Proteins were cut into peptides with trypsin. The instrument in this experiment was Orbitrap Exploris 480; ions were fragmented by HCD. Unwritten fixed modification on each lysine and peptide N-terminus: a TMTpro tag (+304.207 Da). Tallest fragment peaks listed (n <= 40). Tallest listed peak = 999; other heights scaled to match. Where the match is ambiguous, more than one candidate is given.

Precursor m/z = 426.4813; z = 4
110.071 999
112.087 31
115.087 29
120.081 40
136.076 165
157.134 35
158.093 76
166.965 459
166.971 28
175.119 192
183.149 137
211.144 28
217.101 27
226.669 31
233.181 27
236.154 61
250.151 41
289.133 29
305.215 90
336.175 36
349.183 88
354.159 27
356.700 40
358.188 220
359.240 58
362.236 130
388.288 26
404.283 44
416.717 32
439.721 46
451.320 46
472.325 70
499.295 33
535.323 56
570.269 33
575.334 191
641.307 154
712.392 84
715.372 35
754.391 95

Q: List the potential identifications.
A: GHTDYIHCLALR
Certainty: almost certain

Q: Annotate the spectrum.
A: {"y1": 175.119, "y3": 359.240, "y4": 472.325, "y5": 575.334, "y6": 712.392, "y6^2+": 356.700, "y11^4+": 336.175, "b1": 362.236, "b2": 499.295, "b2^2+": 250.151, "b4": 715.372, "b4^2+": 358.188, "b5^2+": 439.721, "y1-17": 158.093, "b4-18^2+": 349.183, "internal CL": 217.101, "internal IHC": 354.159, "imm H": 110.071, "imm R-17": 112.087, "imm Y": 136.076, "tag ion": 305.215}